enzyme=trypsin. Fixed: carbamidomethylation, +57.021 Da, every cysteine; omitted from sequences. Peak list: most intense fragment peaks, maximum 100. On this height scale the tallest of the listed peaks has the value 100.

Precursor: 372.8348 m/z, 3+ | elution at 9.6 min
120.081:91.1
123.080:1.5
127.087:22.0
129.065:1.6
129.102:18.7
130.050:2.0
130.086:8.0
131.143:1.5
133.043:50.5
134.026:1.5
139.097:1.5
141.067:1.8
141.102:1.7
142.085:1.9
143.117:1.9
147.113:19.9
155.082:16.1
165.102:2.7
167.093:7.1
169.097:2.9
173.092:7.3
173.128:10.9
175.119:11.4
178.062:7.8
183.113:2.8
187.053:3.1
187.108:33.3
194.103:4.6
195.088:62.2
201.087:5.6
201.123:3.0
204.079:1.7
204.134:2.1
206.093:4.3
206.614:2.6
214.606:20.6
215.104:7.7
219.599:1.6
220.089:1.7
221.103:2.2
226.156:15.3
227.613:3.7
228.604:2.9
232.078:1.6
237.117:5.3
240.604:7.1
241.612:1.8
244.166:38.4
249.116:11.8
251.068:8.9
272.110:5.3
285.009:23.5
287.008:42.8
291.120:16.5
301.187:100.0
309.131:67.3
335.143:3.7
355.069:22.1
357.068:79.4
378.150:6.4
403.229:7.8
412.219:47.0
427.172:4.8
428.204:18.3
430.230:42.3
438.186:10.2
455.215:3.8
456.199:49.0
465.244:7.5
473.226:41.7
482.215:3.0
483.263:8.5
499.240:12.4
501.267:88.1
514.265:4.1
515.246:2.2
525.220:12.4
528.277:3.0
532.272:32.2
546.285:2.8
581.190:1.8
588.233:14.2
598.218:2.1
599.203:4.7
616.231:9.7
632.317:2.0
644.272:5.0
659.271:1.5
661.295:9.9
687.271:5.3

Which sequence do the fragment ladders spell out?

For the precursor at m/z 372.8348 in charge state 3+, the neutral mass is 1115.483 Da.

y series, read from the C-terminus, starting from water plus a proton (19.018):
y1 147.113: +128.095 = K
y2 244.166: +97.053 = P
y3 301.187: +57.021 = G
y4 430.230: +129.043 = E
y5 501.267: +71.037 = A
y6 661.295: +160.028 = C(+57.02)
Interval from the last y ion to the full peptide (MH+): 455.19 = a gap, left open

Starting from a proton (1.007), the b series reads from the N-terminus:
b2 195.088: +194.081 = perhaps G + H (order unknown)
b3 309.131: +114.043 = N
b4 456.199: +147.068 = F
b5 616.231: +160.032 = C(+57.02)
b6 687.271: +71.040 = A

Partial sequence: [194.081 Da]NFCAEGPK.

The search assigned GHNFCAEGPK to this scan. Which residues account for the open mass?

194.081 = GH (calculated 194.080)
Calculated mass 1115.482 Da; observed 1115.483 Da.

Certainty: 99%
Marked peaks: [(120.081, "Imm-F"), (127.087, "internal GP-CO"), (129.102, "y1-H2O"), (130.086, "y1-NH3"), (133.043, "Imm-C(cam)"), (147.113, "y1"), (155.082, "internal GP"), (167.093, "a2"), (173.092, "internal AE-CO"), (195.088, "b2"), (201.087, "internal AE"), (206.614, "y4-H2O++"), (219.599, "b4-H2O++"), (220.089, "b4-NH3++"), (226.156, "y2-H2O"), (228.604, "b4++"), (244.166, "y2"), (291.120, "b3-H2O"), (301.187, "y3"), (309.131, "b3"), (412.219, "y4-H2O"), (428.204, "a4"), (430.230, "y4"), (438.186, "b4-H2O"), (456.199, "b4"), (501.267, "y5"), (588.233, "a5"), (598.218, "b5-H2O"), (599.203, "b5-NH3"), (616.231, "b5"), (644.272, "y6-NH3"), (659.271, "a6"), (661.295, "y6"), (687.271, "b6")]